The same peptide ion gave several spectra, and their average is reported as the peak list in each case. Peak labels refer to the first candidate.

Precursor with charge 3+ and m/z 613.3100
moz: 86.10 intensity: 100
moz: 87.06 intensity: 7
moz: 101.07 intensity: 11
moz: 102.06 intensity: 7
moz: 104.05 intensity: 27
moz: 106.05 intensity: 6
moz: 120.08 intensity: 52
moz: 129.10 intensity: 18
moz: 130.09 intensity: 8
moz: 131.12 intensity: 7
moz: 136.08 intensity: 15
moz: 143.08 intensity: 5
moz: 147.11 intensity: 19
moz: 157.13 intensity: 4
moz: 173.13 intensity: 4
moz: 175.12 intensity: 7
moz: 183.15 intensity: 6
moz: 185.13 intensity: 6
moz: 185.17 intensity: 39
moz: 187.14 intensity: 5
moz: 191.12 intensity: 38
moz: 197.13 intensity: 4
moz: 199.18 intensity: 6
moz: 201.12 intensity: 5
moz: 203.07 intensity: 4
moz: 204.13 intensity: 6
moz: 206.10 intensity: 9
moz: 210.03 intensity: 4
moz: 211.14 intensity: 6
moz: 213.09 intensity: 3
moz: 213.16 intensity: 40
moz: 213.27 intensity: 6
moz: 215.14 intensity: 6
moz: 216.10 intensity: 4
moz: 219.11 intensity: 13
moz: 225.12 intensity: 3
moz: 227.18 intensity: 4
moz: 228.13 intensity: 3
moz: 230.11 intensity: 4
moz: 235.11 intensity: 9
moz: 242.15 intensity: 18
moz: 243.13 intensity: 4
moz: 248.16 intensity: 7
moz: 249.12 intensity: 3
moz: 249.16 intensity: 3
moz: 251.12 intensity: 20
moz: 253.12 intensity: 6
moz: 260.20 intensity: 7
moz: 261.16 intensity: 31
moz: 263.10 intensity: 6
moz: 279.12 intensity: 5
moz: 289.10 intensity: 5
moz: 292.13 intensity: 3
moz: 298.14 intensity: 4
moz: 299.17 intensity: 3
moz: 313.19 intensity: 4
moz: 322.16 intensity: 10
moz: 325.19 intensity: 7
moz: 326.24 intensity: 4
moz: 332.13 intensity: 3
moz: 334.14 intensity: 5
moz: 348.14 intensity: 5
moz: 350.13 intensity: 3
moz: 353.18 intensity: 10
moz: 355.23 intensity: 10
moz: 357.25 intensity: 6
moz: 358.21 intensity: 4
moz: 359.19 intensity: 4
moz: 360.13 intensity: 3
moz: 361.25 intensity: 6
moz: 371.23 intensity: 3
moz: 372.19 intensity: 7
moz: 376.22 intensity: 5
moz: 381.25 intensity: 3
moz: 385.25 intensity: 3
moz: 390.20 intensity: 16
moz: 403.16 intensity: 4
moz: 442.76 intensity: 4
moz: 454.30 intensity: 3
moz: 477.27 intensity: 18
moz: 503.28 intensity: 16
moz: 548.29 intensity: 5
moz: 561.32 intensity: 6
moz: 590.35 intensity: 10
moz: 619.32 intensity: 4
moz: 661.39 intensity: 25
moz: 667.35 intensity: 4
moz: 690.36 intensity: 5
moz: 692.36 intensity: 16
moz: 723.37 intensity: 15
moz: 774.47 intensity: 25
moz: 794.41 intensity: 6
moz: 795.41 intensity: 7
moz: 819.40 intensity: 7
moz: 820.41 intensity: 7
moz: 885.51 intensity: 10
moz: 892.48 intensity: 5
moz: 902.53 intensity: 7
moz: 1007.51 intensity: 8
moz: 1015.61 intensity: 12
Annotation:
- imm(L/I), 86.10
- imm(E), 102.06
- imm(M), 104.05
- imm(F), 120.08
- y1-H2O, 129.10
- y1-NH3, 130.09
- imm(Y), 136.08
- y1, 147.11
- y2, 260.20
- int. KSP, 313.19
- int. MAE, 332.13
- int. AFD, 334.14
- int. FDS, 350.13
- y3, 361.25
- y5, 561.32
- y6, 692.36
- y8, 892.48
- y9, 1007.51
Candidate peptides:
1. HYKSPAFDSIMAETLK [fairly high]
Chemical formula: C83H128N20O25S
Matched intensity: 31%
Source protein: Periplasmic oligopeptide-binding protein OppA (oppA, P23843)
Protein's organism: Escherichia coli
Residues the ladder does not order: H1-F7, S9-I10, A12-E13

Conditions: Sample origin: Escherichia coli. Spectra were acquired by HCD fragmentation.